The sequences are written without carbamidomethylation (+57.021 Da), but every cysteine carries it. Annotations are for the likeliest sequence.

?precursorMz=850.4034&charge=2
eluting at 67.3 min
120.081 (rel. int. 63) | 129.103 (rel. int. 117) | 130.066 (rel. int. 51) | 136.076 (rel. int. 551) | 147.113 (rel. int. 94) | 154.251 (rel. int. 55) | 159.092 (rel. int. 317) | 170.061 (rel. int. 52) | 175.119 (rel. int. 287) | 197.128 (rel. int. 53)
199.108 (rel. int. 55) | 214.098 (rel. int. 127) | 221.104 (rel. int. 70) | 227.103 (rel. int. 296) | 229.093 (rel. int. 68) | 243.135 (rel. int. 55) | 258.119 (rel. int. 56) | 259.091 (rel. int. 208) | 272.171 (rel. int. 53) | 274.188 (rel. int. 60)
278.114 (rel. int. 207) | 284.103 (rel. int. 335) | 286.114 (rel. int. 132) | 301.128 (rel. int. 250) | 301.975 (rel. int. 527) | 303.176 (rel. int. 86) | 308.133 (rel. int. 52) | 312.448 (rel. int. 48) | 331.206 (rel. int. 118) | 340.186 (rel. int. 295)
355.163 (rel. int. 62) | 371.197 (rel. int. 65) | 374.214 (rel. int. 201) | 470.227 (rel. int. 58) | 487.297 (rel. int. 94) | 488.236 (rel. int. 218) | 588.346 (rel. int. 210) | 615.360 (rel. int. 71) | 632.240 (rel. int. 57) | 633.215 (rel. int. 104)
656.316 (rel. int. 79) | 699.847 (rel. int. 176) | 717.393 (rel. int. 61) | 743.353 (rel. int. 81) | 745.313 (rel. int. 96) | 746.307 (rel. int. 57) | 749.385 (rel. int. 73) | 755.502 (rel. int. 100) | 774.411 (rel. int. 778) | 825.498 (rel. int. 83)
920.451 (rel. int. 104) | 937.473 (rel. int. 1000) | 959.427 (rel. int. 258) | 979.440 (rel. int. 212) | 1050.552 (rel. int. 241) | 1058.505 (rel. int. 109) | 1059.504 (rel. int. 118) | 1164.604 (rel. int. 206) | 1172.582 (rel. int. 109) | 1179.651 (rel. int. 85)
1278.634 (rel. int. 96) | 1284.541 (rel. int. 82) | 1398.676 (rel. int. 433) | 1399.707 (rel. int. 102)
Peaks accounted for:
mz,ion
175.119,y(1) +R
303.176,y(2) +Q
374.214,y(3) +A
487.297,y(4) +L
588.346,y(5) +T
717.393,y(6) +E
774.411,y(7) +G
937.473,y(8) +Y
1050.552,y(9) +L
1164.604,y(10) +N
1278.634,y(11) +N
259.091,b(2) +EE
920.451,y(8)-NH3
632.240,b(5)-H2O
633.215,b(5)-NH3
745.313,b(6)-H2O
746.307,b(6)-NH3
229.093,internal-NN
278.114,internal-YN
136.076,Imm-Y
Putative IDs:
1. EEYNNLYGETLAQR, probability 99%
Elemental formula: C73H110N20O27
Explained intensity: 44%
Backbone bonds with an ion: 12 of 13
Stretches of unproven order: none

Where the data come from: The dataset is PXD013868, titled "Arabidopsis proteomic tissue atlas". Biological source: Arabidopsis thaliana. Experimental condition: strain: Columbia-0; genotype: wild type. The sample was digested using trypsin. The fragmentation method was HCD, and the measurements were made on Q Exactive HF.